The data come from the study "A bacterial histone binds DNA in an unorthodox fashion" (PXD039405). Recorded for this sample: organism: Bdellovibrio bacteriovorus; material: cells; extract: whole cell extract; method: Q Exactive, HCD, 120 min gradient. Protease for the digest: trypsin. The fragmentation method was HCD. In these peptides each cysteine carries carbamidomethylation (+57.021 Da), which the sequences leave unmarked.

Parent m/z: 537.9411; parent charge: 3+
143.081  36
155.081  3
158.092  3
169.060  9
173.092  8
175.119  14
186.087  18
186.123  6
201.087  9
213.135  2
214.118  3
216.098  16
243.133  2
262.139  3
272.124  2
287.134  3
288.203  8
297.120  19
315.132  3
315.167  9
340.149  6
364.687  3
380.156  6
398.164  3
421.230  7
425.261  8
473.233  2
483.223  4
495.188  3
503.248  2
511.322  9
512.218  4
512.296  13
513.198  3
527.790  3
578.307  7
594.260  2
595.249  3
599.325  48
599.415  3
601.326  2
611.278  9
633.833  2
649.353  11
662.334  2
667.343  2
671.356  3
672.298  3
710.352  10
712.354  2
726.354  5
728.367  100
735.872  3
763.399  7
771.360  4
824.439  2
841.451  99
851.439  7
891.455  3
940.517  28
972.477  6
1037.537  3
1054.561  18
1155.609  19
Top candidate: AAEGQTNVIESSHLR, 99%
PTMs: none | Monoisotopic mass: 1610.8012 Da | Precursor mass error: +0.1 ppm | Intensity explained: 80% | From protein: Beta-ketoacyl-[acyl-carrier-protein] synthase III (fabH, Q6MLJ5) | Organism: Bdellovibrio bacteriovorus | Neutral mass: 1610.801 Da | Order not shown by the fragments: G4-Q5
Annotated peaks:
143.081 → b2
158.092 → y1-NH3
173.092 → int(AE-CO)
175.119 → y1
186.087 → int(GQ)
186.123 → int(NV-CO)
201.087 → int(AE)
213.135 → y3²⁺
214.118 → int(NV)
216.098 → int(TN)
243.133 → int(IE)
272.124 → b3
287.134 → int(GQT)
288.203 → y2
297.120 → int(EGQ-H2O)
315.132 → int(EGQ)
315.167 → int(TNV)
364.687 → y6²⁺
421.230 → y7²⁺
425.261 → y3
512.296 → y4
527.790 → y9²⁺
578.307 → y10²⁺
599.325 → y5
662.334 → y12-NH3²⁺
672.298 → b7
710.352 → y6-H2O
728.367 → y6
771.360 → b8
841.451 → y7
940.517 → y8
1037.537 → y9-NH3
1054.561 → y9
1155.609 → y10